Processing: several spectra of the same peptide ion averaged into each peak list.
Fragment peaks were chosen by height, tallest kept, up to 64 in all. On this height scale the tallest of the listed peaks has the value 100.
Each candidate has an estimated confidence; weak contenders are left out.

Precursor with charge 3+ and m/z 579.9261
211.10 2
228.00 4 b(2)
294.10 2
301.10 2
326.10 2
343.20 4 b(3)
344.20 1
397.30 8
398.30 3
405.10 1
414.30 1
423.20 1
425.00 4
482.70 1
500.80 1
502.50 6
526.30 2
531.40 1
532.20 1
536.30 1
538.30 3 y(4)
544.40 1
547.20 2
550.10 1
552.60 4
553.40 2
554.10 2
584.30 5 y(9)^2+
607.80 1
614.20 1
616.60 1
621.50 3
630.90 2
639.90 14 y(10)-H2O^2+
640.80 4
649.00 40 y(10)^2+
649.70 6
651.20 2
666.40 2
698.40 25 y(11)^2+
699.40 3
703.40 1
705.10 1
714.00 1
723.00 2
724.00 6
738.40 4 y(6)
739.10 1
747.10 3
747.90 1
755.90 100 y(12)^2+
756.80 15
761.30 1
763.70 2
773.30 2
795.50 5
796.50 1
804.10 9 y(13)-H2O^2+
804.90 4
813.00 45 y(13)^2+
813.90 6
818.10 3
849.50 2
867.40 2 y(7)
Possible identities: {"LNDVEYHESIDEM[Oxidation]K": 0.99}
Calculated monoisotopic mass: 1736.7563 Da; Share of listed intensity explained: 65%; Bonds covered: 8 of 13; Protein's organism: Escherichia coli; Order not shown by the fragments: Y6-H7, S9-I10, D11-K14

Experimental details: This one is from Escherichia coli. Dissociation method: CID. Fragment tolerance: 0.5 m/z.